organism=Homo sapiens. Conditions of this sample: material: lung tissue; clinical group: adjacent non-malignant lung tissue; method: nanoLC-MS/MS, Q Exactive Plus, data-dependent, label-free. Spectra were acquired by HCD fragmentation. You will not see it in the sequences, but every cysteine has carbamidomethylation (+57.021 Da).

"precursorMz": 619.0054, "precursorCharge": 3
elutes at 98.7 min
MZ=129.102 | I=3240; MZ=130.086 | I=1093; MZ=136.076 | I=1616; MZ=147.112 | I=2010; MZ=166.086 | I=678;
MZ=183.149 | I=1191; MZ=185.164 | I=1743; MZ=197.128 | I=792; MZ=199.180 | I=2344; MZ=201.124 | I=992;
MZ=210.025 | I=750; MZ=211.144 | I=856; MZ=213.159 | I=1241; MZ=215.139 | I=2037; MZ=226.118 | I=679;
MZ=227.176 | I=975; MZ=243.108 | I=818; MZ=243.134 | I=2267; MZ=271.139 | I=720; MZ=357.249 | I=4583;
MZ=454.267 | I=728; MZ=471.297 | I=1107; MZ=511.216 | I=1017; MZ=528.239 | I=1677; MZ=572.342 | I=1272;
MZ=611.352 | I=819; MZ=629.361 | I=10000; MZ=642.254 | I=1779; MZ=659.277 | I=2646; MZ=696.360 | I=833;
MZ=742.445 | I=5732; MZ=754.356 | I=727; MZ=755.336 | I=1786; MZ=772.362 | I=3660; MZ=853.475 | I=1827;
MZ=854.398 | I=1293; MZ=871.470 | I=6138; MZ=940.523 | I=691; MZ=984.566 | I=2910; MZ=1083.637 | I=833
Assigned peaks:
129.102  y_1-H2O
130.086  y_1-NH3
147.112  y_1
183.149  int. PL-CO
185.164  int. IV-CO
211.144  int. PL
213.159  int. IV
215.139  int. IE-CO
243.108  int. NQ
243.134  int. IE
357.249  y_3
454.267  y_4-NH3
471.297  y_4
511.216  b_5-NH3
528.239  b_5
572.342  y_5
611.352  y_6-H2O
629.361  y_6
642.254  b_6-NH3
659.277  b_6
742.445  y_7
754.356  b_7-H2O
755.336  b_7-NH3
772.362  b_7
853.475  y_8-H2O
854.398  b_8-NH3
984.566  y_9
1083.637  y_10
Top hit: N(+0.98)GLNQMIVIELGTNPLK
Match confidence: more likely than not, 70%
Next best: NGLN(+0.98)QMIVIELGTNPLK [less likely, 20%]; NGLNQ(+0.98)MIVIELGTNPLK [less likely, 10%]
Too few site-determining ions to place the modification firmly.
Protein: Decorin (DCN, P07585); Organism: Homo sapiens